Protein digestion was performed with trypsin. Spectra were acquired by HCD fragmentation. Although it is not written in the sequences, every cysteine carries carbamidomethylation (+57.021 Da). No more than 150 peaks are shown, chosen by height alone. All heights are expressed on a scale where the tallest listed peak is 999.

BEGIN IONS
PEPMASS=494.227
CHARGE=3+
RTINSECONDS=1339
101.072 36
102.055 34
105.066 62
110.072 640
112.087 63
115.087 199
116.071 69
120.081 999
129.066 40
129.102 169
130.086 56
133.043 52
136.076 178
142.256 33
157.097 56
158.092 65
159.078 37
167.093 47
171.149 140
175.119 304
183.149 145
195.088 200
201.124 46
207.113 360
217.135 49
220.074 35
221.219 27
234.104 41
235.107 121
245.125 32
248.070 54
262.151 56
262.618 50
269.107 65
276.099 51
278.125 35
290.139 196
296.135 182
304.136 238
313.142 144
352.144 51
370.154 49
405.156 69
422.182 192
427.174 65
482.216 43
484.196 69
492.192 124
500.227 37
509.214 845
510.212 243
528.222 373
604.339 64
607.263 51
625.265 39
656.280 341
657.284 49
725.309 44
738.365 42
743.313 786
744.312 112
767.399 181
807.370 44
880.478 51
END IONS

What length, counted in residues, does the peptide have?
Residue count: 13.

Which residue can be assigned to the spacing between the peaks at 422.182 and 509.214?
A residue mass of 87.032, that of serine (S), matches the observed gap of 87.032.

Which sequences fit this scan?
TMHGTPISFSCSR [very strong, 99%]

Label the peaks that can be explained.
immonium H at 110.072; immonium R-NH3 at 112.087; immonium F at 120.081; immonium C(cam) at 133.043; y1-NH3 at 158.092; int(GT) at 159.078; int(HG-CO) at 167.093; y1 at 175.119; int(HG) at 195.088; int(IS) at 201.124; int(SF-CO) at 207.113; int(SC-CO) at 220.074; int(SF) at 235.107; y2-NH3 at 245.125; int(SC) at 248.070; y2 at 262.151; int(MH) at 269.107; int(HGT-H2O) at 278.125; int(HGT) at 296.135; b6-H2O^2 at 304.136; b6^2 at 313.142; b3-H2O at 352.144; b3 at 370.154; y3-NH3 at 405.156; y3 at 422.182; b4 at 427.174; y4-NH3 at 492.192; a5 at 500.227; y4 at 509.214; b5 at 528.222; b6-H2O at 607.263; y5 at 656.280; y5 isotope at 657.284; y6-H2O at 725.309; b7 at 738.365; y6 at 743.313; y6 isotope at 744.312; b8-H2O at 807.370

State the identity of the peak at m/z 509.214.
The peak at m/z 509.214 is the ion y4, which here means the last 4 residues (SCSR), charge 1+.